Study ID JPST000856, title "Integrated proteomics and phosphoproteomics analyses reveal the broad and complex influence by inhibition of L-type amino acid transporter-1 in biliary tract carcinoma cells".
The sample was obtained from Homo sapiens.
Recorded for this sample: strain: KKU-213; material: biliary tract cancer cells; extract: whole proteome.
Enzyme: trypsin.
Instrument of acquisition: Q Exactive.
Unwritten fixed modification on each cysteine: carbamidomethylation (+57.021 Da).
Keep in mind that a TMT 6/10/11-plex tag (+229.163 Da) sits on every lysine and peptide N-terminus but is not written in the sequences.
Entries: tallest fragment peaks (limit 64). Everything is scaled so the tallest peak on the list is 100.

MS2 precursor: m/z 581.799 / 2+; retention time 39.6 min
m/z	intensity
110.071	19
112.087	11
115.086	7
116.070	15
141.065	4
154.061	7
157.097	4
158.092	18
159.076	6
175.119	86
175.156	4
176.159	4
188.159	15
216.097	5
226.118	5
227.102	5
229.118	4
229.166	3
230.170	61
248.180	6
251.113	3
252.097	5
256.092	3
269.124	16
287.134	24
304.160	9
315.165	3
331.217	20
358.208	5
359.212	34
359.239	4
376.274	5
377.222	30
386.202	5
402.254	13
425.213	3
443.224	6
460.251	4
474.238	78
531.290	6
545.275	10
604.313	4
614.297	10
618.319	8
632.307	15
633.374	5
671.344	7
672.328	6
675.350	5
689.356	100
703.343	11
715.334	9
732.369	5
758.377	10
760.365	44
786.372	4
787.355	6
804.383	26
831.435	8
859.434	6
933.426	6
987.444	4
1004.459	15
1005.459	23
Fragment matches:
112.087,imm R-NH3
141.065,internal AS-H2O
157.097,internal GV
158.092,y1-NH3
159.076,internal AS
175.119,y1
216.097,internal SAG
229.118,internal VE
230.170,intact tag
287.134,y2-NH3
304.160,y2
315.165,internal SAGV
331.217,a1
359.212,b1
386.202,y3-NH3
443.224,y4-NH3
460.251,y4
474.238,b2
531.290,y5
545.275,b3
604.313,a4
614.297,b4-H2O
618.319,y6
632.307,b4
671.344,y7-H2O
672.328,y7-NH3
675.350,a5
689.356,y7
703.343,b5
732.369,a6
760.365,b6
786.372,y8-H2O
787.355,y8-NH3
804.383,y8
831.435,a7
859.434,b7
Peptide matches: {"EN[Deamidated]ASAGVER": "high, 99%"}
Modifications: deamidation on N2
Elemental formula: C44[13C]4H80N13[15N]O19
Theoretical neutral mass: 1161.5829 Da
Backbone bonds with an ion: 8 of 8
From protein: Ras-related protein Rab-13 (RAB13, P51153)
Protein positions: 108-116
Observed mass: 1161.583 Da
Residues the ladder does not order: none